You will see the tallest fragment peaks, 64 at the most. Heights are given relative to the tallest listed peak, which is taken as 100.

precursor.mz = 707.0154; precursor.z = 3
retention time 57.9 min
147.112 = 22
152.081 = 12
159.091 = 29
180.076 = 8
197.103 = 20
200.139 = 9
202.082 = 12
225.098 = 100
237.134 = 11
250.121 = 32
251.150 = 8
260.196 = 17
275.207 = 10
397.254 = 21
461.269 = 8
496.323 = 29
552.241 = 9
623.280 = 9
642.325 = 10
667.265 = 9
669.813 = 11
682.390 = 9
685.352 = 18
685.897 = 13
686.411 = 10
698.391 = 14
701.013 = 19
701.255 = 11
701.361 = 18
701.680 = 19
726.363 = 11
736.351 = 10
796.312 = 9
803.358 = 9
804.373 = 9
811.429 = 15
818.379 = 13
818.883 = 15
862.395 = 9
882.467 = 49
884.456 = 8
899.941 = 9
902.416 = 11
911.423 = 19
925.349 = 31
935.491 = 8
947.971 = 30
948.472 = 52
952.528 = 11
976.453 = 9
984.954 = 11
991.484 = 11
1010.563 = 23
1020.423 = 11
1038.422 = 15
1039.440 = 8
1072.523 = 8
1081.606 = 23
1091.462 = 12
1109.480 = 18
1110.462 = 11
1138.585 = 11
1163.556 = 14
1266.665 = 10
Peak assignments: 147.112 -> y1 +K, 260.196 -> y2 +I, 397.254 -> y3 +H, 496.323 -> y4 +V, 682.390 -> y6 +AD, 811.429 -> y7 +E, 882.467 -> y8 +A, 1010.563 -> y9 +K, 1081.606 -> y10 +A, 947.971 -> y17^2, 991.484 -> y18^2 +S, 225.098 -> b2 +HS, 552.241 -> b5 +PTE, 667.265 -> b6 +D, 796.312 -> b7 +E, 925.349 -> b8 +E, 1109.480 -> b10 +IA, 1020.423 -> b9-H2O, 1091.462 -> b10-H2O, 803.358 -> b15-H2O^2, 197.103 -> a2, 701.013 -> precursor-H2O^3, 200.139 -> internal AK, 237.134 -> internal VH, 251.150 -> internal HI, 948.472 -> y17^2 isotope
Proposed peptide: HSPTEDEEIAKAEADVHIK
Probability correct: 99%
Alternatives: n/a
PTMs: none
Formula: C90H143N25O34
Neutral mass: 2118.024 Da
Residues whose order the peaks leave open: P3-E5, A14-D15

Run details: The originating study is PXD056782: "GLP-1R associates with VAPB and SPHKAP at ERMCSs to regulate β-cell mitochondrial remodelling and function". The sample derives from Rattus norvegicus. Recorded for this sample: material: beta cell line (insulinoma cells); extract: anti-FLAG co-immunoprecipitate, on-bead tryptic digest. enzyme=trypsin. Spectra were acquired by HCD fragmentation; the instrument was Q Exactive.